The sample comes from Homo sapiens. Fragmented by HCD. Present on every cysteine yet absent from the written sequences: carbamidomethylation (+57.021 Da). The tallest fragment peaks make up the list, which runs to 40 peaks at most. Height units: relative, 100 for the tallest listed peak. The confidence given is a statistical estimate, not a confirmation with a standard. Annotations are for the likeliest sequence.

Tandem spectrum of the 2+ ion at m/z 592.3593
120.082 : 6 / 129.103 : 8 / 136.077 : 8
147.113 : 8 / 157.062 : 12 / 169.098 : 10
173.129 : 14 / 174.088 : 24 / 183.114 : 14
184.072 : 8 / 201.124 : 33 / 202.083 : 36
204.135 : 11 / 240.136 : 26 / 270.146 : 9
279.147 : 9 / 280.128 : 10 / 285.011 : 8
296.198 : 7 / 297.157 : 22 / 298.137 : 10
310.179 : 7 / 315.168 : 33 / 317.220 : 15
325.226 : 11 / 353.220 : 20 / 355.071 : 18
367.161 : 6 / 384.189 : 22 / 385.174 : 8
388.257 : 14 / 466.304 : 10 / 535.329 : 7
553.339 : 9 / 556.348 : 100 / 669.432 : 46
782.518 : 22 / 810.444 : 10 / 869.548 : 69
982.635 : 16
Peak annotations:
ion	m/z
y6	556.348
y9	869.548
y7	669.432
b2	202.083
internal-SL	201.124
b3	315.168
internal-PAA	240.136
a2	174.088
y8	782.518
b4-18	384.189
b3-18	297.157
internal-LPAA	353.220
y10	982.635
y3	317.220
internal-SL-18	183.114
internal-SL-28	173.129
y4	388.257
y2	204.135
internal-PA	169.098
b3-17	298.137
b2-18	184.072
y1	147.113
b4-17	385.174
y1-18	129.103
Possible peptides:
  NSLSILPAALGK, near certain, 99%
Mods: none
Chemical formula: C53H94N14O16
Monoisotopic mass: 1182.6972 Da
Matched intensity: 80%
Cleavages seen: 9 of 11
Protein: Prostamide/prostaglandin F synthase (PRXL2B, Q8TBF2)
Position in protein: 109-120
Observed mass: 1182.704 Da
Order taken from the database: N1-S2, P7-A8